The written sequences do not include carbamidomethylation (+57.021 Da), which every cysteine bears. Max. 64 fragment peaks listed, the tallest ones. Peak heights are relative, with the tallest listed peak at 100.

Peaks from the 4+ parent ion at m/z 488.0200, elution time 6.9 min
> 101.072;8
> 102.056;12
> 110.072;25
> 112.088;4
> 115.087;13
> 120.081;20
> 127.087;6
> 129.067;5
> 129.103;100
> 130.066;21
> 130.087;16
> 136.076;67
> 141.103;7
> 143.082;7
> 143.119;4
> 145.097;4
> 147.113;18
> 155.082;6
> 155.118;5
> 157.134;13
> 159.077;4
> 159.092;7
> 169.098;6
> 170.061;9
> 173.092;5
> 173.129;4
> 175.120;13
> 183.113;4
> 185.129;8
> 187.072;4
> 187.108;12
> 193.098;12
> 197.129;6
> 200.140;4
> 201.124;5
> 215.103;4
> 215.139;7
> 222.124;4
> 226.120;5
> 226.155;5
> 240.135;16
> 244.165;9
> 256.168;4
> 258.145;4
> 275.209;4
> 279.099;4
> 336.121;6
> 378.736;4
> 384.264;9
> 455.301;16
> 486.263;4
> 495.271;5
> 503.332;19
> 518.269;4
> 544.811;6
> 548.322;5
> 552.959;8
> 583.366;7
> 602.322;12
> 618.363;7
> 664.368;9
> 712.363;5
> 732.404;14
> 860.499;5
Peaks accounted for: 147.113: y1 | 503.332: y4 | 618.363: y5 | 732.404: y6 | 860.499: y7 | 495.271: y8^2+ | 544.811: y9^2+ | 602.322: y10^2+ | 712.363: y12^2+ | 200.140: b2 | 384.264: b4 | 455.301: b5 | 583.366: b7 | 129.103: y1-H2O | 130.087: y1-NH3 | 486.263: y8-H2O^2+ | 183.113: b2-NH3 | 256.168: int. ALA | 336.121: int. GYD | 102.056: imm. E | 112.088: imm. R-NH3 | 136.076: imm. Y
Best hit: KALAAAGYDVEKNN[+0.9840]SRIK
Probability correct: 0.85
PTMs: deamidation on N14
Molecular formula: C84H141N25O28
Theoretical neutral mass: 1948.0378 Da
Precursor error: +6.7 ppm
Residues the ladder does not order: K1-A2, L3-A4, S15-I17

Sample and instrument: The origin of the sample is Homo sapiens. Digested with trypsin. MS/MS fragmentation: HCD.